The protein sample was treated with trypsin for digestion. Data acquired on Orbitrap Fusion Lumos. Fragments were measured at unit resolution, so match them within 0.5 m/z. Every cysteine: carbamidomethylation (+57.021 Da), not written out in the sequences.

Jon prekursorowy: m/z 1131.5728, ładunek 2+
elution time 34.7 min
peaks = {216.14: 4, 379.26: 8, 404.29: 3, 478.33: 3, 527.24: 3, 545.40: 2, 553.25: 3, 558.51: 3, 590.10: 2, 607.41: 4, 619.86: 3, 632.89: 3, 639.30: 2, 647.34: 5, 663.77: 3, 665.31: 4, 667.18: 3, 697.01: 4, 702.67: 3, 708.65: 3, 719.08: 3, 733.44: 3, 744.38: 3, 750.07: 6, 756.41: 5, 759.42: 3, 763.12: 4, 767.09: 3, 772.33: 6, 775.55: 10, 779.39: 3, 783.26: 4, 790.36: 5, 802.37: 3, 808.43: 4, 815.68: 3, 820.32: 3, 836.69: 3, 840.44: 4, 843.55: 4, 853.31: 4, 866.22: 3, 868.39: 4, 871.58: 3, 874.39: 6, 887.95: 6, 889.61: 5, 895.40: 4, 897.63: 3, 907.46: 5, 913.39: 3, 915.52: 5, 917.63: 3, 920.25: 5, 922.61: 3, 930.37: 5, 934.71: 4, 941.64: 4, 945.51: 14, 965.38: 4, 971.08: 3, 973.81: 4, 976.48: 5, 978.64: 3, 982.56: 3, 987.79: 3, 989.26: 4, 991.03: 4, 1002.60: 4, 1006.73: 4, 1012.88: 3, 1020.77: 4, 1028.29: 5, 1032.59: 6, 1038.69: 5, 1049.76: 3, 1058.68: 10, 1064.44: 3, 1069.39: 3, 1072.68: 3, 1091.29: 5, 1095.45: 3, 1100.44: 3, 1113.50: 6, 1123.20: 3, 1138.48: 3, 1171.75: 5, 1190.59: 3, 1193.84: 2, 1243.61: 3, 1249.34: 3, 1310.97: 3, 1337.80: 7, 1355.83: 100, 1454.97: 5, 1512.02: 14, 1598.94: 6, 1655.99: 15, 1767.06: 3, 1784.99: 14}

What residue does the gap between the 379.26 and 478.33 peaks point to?
The gap comes to 99.07. The residue that fits is valine (V), residue mass 99.07.

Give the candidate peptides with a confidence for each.
SQYVEGSGVPSLIAVQQDATGR
Posterior probability: 99%
Next best: none found

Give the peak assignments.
[(216.14, "b2"), (379.26, "b3"), (404.29, "y4"), (478.33, "b4"), (607.41, "b5"), (733.44, "b7-H2O"), (775.55, "y7"), (790.36, "b8-H2O"), (808.43, "b8"), (907.46, "b9"), (945.51, "y9"), (976.48, "a10"), (1058.68, "y10"), (1171.75, "y11"), (1337.80, "y13-H2O"), (1355.83, "y13"), (1454.97, "y14"), (1512.02, "y15"), (1655.99, "y17"), (1767.06, "y18-H2O"), (1784.99, "y18")]